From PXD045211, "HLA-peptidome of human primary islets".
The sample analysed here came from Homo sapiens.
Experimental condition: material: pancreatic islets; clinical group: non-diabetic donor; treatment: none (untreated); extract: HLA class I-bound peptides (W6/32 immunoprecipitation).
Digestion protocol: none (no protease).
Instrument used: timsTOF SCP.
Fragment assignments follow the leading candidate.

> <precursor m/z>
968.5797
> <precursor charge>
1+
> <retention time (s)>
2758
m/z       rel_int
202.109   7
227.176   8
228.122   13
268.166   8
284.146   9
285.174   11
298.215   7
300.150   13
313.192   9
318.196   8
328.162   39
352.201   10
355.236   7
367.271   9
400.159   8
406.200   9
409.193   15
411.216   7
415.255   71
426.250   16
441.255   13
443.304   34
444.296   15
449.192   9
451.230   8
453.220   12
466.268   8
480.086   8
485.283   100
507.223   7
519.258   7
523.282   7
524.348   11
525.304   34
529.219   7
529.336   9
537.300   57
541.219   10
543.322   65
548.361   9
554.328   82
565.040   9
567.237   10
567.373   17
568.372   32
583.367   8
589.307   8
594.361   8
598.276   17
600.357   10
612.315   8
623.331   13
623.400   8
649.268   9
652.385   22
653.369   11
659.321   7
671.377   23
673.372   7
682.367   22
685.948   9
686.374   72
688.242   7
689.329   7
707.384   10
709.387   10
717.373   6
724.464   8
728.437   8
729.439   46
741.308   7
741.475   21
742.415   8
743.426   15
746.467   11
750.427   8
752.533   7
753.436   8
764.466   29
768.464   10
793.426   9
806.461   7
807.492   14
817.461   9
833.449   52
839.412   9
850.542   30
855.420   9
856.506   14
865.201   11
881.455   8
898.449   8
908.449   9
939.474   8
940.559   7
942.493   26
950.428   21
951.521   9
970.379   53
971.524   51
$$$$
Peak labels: 227.176 [b2] | 298.215 [b3] | 313.192 [int LAQ] | 318.196 [y3] | 328.162 [int AQQ] | 415.255 [y4] | 525.304 [y5-H2O] | 537.300 [b5-NH3] | 543.322 [y5] | 554.328 [b5] | 653.369 [y6-H2O] | 671.377 [y6] | 742.415 [y7] | 746.467 [b7-H2O] | 764.466 [b7]
Interpretation: ILAQQPLSV
Estimated probability: 99%
Alternatives: nothing close
Molecular formula: C44H77N11O13
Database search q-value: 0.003
Protein match: Uncharacterized protein C15orf39 (C15orf39, Q6ZRI6)
Organism: Homo sapiens
Precursor neutral mass: 967.572 Da
Order taken from the database: S8-V9